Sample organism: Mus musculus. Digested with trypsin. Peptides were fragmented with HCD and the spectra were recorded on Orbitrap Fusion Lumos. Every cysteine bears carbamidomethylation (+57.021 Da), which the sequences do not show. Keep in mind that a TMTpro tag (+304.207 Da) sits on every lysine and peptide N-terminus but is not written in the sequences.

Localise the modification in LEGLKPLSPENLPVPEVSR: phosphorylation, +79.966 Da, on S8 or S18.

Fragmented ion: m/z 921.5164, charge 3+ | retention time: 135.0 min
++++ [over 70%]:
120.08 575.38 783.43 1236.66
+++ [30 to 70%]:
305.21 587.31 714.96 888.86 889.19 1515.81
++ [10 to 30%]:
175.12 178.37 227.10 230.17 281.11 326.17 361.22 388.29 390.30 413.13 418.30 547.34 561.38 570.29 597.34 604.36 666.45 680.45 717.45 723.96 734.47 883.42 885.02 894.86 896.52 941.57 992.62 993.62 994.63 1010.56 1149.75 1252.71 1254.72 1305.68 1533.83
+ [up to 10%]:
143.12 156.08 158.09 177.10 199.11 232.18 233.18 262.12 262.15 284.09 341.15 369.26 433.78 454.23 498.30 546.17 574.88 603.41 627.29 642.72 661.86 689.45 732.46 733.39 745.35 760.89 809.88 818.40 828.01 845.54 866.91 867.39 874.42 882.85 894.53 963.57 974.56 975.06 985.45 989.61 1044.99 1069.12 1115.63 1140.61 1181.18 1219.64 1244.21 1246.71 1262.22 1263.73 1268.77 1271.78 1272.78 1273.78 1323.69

It is on S8, making the peptide LEGLKPLS(ph)PENLPVPEVSR. Placement on S8 fits y5+ at 587.31, y7+ at 783.43 and y11+ at 1236.66; placement on S18 does not.

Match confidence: confident, 99%
Fragment annotation: {"175.12": "y1+ +R", "262.15": "y2+ +S", "361.22": "y3+ +V", "587.31": "y5+ +PE", "783.43": "y7+ +PV", "896.52": "y8+ +L", "1010.56": "y9+ +N", "1236.66": "y11+ +PE", "418.30": "b1+ +L", "547.34": "b2+ +E", "604.36": "b3+ +G", "717.45": "b4+ +L", "1149.75": "b5+ +K", "575.38": "b5++", "680.45": "b7++ +PL", "158.09": "y1-NH3+", "570.29": "y5-NH3+", "1219.64": "y11-NH3+", "1305.68": "y12-H3PO4+", "1515.81": "y14-H3PO4+", "974.56": "y15-H3PO4++", "714.96": "b8-H3PO4++", "828.01": "b10-H3PO4++", "885.02": "b11-H3PO4++", "941.57": "b12-H3PO4++", "390.30": "a1+", "689.45": "a4+", "888.86": "prec-H3PO4+++", "199.11": "internal PE-CO", "227.10": "internal PE", "326.17": "internal VPE", "341.15": "internal PEN", "454.23": "internal PENL", "603.41": "internal GLK", "732.46": "internal EGLK", "305.21": "tag ion", "889.19": "prec-H3PO4+++ M+1", "975.06": "y15-H3PO4++ M+1"}